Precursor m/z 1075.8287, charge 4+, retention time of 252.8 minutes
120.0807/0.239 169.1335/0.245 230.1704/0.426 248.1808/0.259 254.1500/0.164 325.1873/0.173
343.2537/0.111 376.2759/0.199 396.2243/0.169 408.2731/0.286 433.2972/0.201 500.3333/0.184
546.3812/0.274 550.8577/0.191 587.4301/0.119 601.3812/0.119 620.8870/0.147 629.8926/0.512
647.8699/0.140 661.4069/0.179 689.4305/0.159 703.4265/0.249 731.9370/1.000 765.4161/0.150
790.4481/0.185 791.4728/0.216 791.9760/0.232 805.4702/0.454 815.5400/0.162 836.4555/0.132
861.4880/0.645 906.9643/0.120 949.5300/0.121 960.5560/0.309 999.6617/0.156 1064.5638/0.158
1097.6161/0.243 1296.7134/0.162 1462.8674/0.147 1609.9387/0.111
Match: [+229.1629]-K[+229.1629]LDALTTGFGFPVGAATLADEVGVDVAQ[+0.9840]HVAEDLGK[+229.1629] [60%]
Neutral mass: 4299.286 Da
Fragment annotation:
y(1): 376.2759
y(2): 433.2972
y(3): 546.3812
y(4): 661.4069
y(5): 790.4481
y(6): 861.4880
y(7): 960.5560
y(8): 1097.6161
b(1): 587.4301
b(3): 815.5400
b(3)^2+: 408.2731
b(5): 999.6617
b(5)^2+: 500.3333
b(6)^2+: 550.8577
b(7)^2+: 601.3812
b(8)^2+: 629.8926
b(9)^2+: 703.4265
b(10): 1462.8674
b(10)^2+: 731.9370
b(11): 1609.9387
b(11)^2+: 805.4702
b(8)-H2O^2+: 620.8870
int PVG: 254.1500
int PVGA: 325.1873
int PVGAA: 396.2243
imm F: 120.0807
cleaved tag: 230.1704

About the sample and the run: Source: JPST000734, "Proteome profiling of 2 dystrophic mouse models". This one is from Mus musculus. Conditions of this sample: strain: C57BL/6 background; material: tibialis anterior muscle; health: mixed: healthy and Duchenne muscular dystrophy models; time: 16 weeks of age; multiplexed genotypes: wild type, mdx, mdx52 (3 mice each). Digestion protease: trypsin. Mass spectrometer Q Exactive, fragmentation HCD.